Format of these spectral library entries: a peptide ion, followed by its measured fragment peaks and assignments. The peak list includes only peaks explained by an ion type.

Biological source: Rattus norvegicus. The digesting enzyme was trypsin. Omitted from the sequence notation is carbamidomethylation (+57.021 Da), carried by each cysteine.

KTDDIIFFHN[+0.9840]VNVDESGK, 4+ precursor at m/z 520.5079
• 102.0555,11% imm(E)
• 110.0717,100% imm(H)
• 120.0811,77% imm(F)
• 129.1025,91% y1-H2O
• 130.0865,25% y1-NH3
• 147.1129,35% y1
• 186.1239,17% y2-H2O
• 204.1346,38% y2
• 253.0932,33% internal HN[+0.9840]
• 285.1346,17% internal FH
• 291.1664,46% y3
• 332.1090,18% internal TDD
• 345.1772,17% b3
• 400.1615,10% internal FHN[+0.9840]
• 402.1985,21% y4-H2O
• 420.2087,24% y4
• 432.2032,14% internal FFH
• 442.1937,14% b4-H2O
• 460.2042,36% b4
• 466.2055,9% internal HN[+0.9840]VN
• 535.2363,34% y5
• 545.2930,17% a5
• 547.2292,12% internal FFHN[+0.9840]
• 550.2556,16% y10^2
• 573.2883,42% b5
• 616.8020,13% b10^2
• 962.4393,12% y9
Reliability: strong

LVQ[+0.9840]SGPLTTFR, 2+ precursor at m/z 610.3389
• 120.0811,6% imm(F)
• 127.0870,4% internal GP-CO
• 155.0815,5% internal GP
• 158.0926,4% y1-NH3
• 175.1192,17% y1
• 183.1495,5% internal PL-CO
• 185.1652,100% a2
• 201.1236,6% internal VQ[+0.9840]-CO
• 211.1444,2% internal PL
• 213.1601,30% b2
• 229.1186,6% internal VQ[+0.9840]
• 242.1137,3% internal SGP
• 305.1617,4% y2-NH3
• 312.1924,2% internal PLT
• 322.1880,5% y2
• 342.2023,2% b3
• 367.7141,3% y6^2
• 423.2354,7% y3
• 524.2837,15% y4
• 637.3694,4% y5
• 734.4198,19% y6
• 791.4417,19% y7
• 878.4733,36% y8
• 989.5051,10% y9-H2O
• 1007.5162,55% y9
• 1106.5818,6% y10
Reliability: very strong

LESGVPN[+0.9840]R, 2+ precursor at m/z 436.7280
• 102.0555,29% imm(E)
• 175.1191,80% y1
• 215.1392,88% a2
• 243.1342,24% b2
• 370.1724,42% y3-NH3
• 387.1989,38% y3
• 543.2885,15% y5
• 630.3206,100% y6
• 759.3618,20% y7
Reliability: strong